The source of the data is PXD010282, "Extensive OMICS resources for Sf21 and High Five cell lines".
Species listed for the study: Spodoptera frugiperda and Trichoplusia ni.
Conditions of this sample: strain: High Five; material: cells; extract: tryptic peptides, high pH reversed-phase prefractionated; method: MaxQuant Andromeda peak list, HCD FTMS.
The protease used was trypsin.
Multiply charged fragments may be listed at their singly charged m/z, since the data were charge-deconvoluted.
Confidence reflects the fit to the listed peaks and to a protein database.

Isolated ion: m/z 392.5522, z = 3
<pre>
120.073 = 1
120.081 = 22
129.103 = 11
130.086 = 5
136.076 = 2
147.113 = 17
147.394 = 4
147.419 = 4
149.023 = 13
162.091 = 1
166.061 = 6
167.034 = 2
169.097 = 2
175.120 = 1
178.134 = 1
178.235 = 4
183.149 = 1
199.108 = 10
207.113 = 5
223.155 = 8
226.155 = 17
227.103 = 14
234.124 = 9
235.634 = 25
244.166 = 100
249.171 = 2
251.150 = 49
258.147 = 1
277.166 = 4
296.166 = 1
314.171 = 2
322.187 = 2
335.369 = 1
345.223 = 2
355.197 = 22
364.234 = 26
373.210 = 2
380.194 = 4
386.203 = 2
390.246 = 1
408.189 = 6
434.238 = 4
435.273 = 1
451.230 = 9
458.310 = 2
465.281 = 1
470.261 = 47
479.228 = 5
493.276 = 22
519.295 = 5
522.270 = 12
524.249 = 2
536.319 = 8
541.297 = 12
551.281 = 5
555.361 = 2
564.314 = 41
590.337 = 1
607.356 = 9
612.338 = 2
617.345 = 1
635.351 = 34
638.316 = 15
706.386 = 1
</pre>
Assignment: LHLEAAAPEPK - 0.99
Modifications: none | Chemical formula: C53H86N14O16 | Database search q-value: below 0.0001
Fragment matches: 147.113 is y1, 244.166 is y2, 373.210 is y3, 470.261 is y4, 235.634 is y4++, 541.297 is y5, 612.338 is y6, 251.150 is b2, 364.234 is b3, 493.276 is b4, 564.314 is b5, 635.351 is b6, 706.386 is b7, 129.103 is y1-H2O, 130.086 is y1-NH3, 226.155 is y2-H2O, 355.197 is y3-H2O, 617.345 is b6-H2O, 223.155 is a2, 465.281 is a4, 536.319 is a5, 607.356 is a6, 169.097 is int. AP, 199.108 is int. PE-CO, 227.103 is int. PE, 314.171 is int. LEA, 380.194 is int. HLE, 451.230 is int. HLEA